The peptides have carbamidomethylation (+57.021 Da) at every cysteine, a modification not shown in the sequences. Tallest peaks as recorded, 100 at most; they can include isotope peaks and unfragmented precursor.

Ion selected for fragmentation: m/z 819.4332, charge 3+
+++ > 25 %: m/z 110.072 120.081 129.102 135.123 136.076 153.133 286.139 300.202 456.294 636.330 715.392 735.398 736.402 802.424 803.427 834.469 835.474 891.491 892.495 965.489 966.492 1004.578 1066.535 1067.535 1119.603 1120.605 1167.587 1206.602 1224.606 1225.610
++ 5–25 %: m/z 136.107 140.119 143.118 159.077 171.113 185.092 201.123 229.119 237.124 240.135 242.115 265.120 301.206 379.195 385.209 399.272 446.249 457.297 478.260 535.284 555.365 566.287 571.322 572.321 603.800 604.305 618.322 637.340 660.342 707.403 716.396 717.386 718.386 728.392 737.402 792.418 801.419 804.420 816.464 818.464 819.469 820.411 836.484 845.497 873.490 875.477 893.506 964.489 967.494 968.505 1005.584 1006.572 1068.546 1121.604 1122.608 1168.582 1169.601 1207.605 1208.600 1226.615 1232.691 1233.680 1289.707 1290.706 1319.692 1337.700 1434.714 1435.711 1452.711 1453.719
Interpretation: K[Label:13C(6)]EDVGTVVGIDLGTTYSCVGVFK[Label:13C(6)] (0.99)
Precursor mass error: +2.9 ppm; Share of listed intensity explained: 88%; Species: Mus musculus; Neutral mass: 2455.278 Da; Stretches of unproven order: K1-D3
Peaks accounted for: 153.133 y1+, 300.202 y2+, 399.272 y3+, 456.294 y4+, 555.365 y5+, 715.392 y6+, 802.424 y7+, 965.489 y8+, 1066.535 y9+, 1167.587 y10+, 1224.606 y11+, 1337.700 y12+, 1452.711 y13+, 379.195 b3+, 478.260 b4+, 535.284 b5+, 636.330 b6+, 735.398 b7+, 834.469 b8+, 891.491 b9+, 446.249 b9++, 1004.578 b10+, 1119.603 b11+, 1232.691 b12+, 1289.707 b13+, 135.123 y1-H2O+, 136.107 y1-NH3+, 1206.602 y11-H2O+, 603.800 y11-H2O++, 1319.692 y12-H2O+, 660.342 y12-H2O++, 1434.714 y13-H2O+, 618.322 b6-H2O+, 717.386 b7-H2O+, 816.464 b8-H2O+, 873.490 b9-H2O+, 707.403 a7+, 143.118 int. GI-CO, 159.077 int. GT, 171.113 int. GI, 201.123 int. TV, 229.119 int. ID, 237.124 int. TY-CO, 265.120 int. TY, 286.139 int. GID, 385.209 int. VGID, 120.081 imm(F), 136.076 imm(Y), 301.206 y2+ iso1, 457.297 y4+ iso1, 604.305 y11-H2O++ iso1, 716.396 y6+ iso1, 718.386 b7-H2O+ iso1, 736.402 b7+ iso1, 737.402 b7+ iso2, 803.427 y7+ iso1, 835.474 b8+ iso1, 836.484 b8+ iso2, 892.495 b9+ iso1, 893.506 b9+ iso2, 966.492 y8+ iso1, 967.494 y8+ iso2, 968.505 y8+ iso3, 1005.584 b10+ iso1, 1067.535 y9+ iso1, 1068.546 y9+ iso2, 1120.605 b11+ iso1, 1121.604 b11+ iso2, 1122.608 b11+ iso3, 1168.582 y10+ iso1, 1207.605 y11-H2O+ iso1, 1208.600 y11-H2O+ iso2, 1225.610 y11+ iso1, 1226.615 y11+ iso2, 1290.706 b13+ iso1, 1435.711 y13-H2O+ iso1, 1453.719 y13+ iso1

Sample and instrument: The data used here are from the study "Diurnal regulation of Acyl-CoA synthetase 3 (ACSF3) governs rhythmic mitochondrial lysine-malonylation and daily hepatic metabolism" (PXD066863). The sample was prepared from Mus musculus. Protease: trypsin. Mass spectrometer: Orbitrap Exploris 480. Fragmentation method: HCD.